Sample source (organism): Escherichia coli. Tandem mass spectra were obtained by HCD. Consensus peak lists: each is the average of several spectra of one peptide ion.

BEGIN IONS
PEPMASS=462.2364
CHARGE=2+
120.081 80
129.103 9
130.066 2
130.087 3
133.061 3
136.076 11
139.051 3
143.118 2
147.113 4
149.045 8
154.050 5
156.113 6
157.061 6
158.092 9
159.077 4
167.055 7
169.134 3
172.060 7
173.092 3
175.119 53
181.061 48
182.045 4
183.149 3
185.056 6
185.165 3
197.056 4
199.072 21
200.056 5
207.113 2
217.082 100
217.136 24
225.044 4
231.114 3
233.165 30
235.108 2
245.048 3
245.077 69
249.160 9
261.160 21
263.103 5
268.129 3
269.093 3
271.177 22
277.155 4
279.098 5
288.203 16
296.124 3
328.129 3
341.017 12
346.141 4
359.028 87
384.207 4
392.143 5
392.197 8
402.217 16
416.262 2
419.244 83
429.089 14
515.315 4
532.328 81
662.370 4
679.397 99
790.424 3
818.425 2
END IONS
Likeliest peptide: DEFIMIR (99%)
Modified residues: none
Elemental formula: C41H66N10O12S
Share of listed intensity explained: 65%
Bonds covered: 5 of 6
Species: Escherichia coli
Residues the ladder does not order: D1-E2
Peak labels:
imm(F) 120.081
y1-NH3 158.092
y1 175.119
a2 217.082
FI-CO internal 233.165
b2 245.077
FI internal 261.160
y2-NH3 271.177
y2 288.203
b3 392.143
FIM internal 392.197
y3-NH3 402.217
y3 419.244
y4 532.328
y5-NH3 662.370
y5 679.397
y6-H2O 790.424